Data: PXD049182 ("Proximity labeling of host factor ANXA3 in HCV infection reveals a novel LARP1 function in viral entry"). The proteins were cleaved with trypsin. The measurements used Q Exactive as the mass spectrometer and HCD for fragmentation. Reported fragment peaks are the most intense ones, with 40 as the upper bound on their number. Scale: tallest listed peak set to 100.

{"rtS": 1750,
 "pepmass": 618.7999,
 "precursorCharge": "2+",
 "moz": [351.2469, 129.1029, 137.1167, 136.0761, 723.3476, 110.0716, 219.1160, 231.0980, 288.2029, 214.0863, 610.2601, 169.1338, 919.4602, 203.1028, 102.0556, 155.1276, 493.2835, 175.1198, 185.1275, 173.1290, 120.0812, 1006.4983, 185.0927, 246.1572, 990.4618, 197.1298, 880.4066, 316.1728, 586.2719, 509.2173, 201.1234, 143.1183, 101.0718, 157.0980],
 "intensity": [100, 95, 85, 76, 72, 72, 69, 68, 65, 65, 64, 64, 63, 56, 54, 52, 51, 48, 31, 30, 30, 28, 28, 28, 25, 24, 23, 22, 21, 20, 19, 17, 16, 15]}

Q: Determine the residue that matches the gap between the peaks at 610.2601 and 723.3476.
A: Taking the difference yields 113.0875, in agreement with leucine or isoleucine (L/I), residue mass 113.0841.

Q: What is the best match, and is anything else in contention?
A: TESPVLTSSC[Carbamidomethyl]R
How sure: high, 99%
Next best: none close

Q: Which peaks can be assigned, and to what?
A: 102.0556 [imm. E], 175.1198 [y1+], 203.1028 [a2+], 231.0980 [b2+], 509.2173 [y4+], 610.2601 [y5+], 723.3476 [y6+], 919.4602 [y8+], 1006.4983 [y9+]